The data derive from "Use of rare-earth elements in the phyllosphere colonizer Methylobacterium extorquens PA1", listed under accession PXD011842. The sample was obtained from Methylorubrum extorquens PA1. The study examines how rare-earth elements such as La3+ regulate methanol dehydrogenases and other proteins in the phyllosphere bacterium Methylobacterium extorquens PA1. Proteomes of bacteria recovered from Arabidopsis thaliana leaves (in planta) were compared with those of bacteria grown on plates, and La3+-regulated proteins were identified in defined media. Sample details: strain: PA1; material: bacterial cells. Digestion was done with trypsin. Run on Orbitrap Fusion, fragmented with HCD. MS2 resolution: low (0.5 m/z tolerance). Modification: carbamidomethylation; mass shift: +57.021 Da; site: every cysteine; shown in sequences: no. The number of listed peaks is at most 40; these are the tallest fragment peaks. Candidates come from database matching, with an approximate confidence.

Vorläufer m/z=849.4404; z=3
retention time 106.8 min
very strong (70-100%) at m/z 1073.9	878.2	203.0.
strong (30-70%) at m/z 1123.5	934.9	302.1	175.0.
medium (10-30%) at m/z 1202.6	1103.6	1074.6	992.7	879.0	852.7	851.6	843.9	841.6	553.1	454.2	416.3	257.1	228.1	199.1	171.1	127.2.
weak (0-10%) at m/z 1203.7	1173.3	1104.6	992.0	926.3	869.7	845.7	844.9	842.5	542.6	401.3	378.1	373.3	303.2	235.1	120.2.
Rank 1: AMVVYDLPLNEVVFDFYDRLK
P(correct): 99%
Chemical formula: C120H180N26O33S
Calculated mass: 2545.2927 Da
Source protein: Elongation factor 4 (lepA, B7KR78)
Protein's organism: Methylorubrum extorquens
Residues the ladder does not order: A1-M2, P8-V12, F14-D15, F16-D18, R19-K21
Fragment assignments:
120.2 → F immonium
175.0 → a2
203.0 → b2
302.1 → b3
373.3 → a4
401.3 → b4
416.3 → y3
841.6 → y6
878.2 → y14^2
934.9 → y15^2
992.0 → y16^2
1073.9 → y17^2
1103.6 → y8
1104.6 → y8 13C
1123.5 → y18^2
1202.6 → y9
1203.7 → y9 13C